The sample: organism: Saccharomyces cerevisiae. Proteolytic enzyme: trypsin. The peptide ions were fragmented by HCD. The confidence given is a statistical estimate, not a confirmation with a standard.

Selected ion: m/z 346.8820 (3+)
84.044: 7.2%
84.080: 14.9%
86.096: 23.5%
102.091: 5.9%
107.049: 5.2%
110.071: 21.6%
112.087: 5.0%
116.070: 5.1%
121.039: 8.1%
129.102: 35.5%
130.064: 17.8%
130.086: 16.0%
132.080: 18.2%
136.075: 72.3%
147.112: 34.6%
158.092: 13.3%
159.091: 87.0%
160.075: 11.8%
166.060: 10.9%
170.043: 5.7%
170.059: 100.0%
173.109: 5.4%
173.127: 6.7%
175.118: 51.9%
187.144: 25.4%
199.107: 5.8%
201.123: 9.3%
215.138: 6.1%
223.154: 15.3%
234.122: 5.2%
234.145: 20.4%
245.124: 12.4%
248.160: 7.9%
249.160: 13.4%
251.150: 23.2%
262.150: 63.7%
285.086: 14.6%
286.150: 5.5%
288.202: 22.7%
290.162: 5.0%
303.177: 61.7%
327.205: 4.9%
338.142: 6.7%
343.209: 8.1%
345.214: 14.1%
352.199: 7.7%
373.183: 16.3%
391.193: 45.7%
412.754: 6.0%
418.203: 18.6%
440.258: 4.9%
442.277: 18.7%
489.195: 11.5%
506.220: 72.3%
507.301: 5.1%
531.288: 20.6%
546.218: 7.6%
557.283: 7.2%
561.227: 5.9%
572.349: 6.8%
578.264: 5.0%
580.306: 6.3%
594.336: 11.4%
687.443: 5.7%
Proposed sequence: TIHLTKPTK (high)
Monoisotopic mass: 1037.6233 Da
Order taken from the database: T1-I2, L4-K6
Identified fragments:
ion	m/z
y1	147.11
y2	248.16
y3	345.21
y3(2+)	173.11
y6	687.44
y7(2+)	412.75
b2	215.14
b3	352.20
y1-H2O	129.10
y1-NH3	130.09
y2-NH3(2+)	116.07
y3-H2O	327.21
a2	187.14
immonium K-NH3	84.08
immonium L/I	86.10
immonium H	110.07